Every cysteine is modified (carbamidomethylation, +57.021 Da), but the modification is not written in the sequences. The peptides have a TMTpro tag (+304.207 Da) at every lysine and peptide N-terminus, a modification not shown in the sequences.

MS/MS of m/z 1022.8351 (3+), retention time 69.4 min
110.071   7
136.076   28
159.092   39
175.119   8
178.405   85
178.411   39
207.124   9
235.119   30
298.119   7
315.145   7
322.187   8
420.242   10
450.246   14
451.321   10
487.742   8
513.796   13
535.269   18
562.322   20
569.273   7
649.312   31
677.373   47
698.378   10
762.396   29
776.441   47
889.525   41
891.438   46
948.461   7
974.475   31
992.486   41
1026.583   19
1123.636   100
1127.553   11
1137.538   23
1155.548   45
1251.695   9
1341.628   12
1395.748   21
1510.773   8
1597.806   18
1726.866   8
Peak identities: 175.119 y1 +R, 322.187 y2 +F, 450.246 y3 +Q, 677.373 y5 +NI, 776.441 y6 +V, 889.525 y7 +L, 1026.583 y8 +H, 513.796 y8²⁺, 1123.636 y9 +P, 562.322 y9²⁺, 1251.695 y10 +Q, 1395.748 y12 +GS, 698.378 y12²⁺, 1510.773 y13 +D, 1597.806 y14 +S, 420.242 b1 +D, 535.269 b2 +D, 649.312 b3 +N, 762.396 b4 +L, 891.438 b5 +E, 992.486 b6 +T, 1155.548 b7 +Y, 1341.628 b8 +W, 974.475 b6-H2O, 1137.538 b7-H2O, 1127.553 a7, 207.124 internal-PH-CO, 235.119 internal-PH, 315.145 internal-WQ, 110.071 immonium H, 136.076 immonium Y, 159.092 immonium W
Sequence: DDNLETYWQSDGSQPHLVNIQFR
Confidence in the match: confident, 99%
Mass error: +1.0 ppm | Matched intensity: 82% | Cleavages seen: 20 of 22 | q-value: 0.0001 | Protein's organism: Homo sapiens | Precursor neutral mass: 3065.483 Da | Residues whose order the peaks leave open: G12-S13, N19-I20

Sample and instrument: The sample material stems from Homo sapiens. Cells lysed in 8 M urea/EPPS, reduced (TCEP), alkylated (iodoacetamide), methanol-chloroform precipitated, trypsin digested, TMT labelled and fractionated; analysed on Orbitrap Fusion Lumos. Cleaved with trypsin. Which instrument and fragmentation? Orbitrap Fusion Lumos and HCD.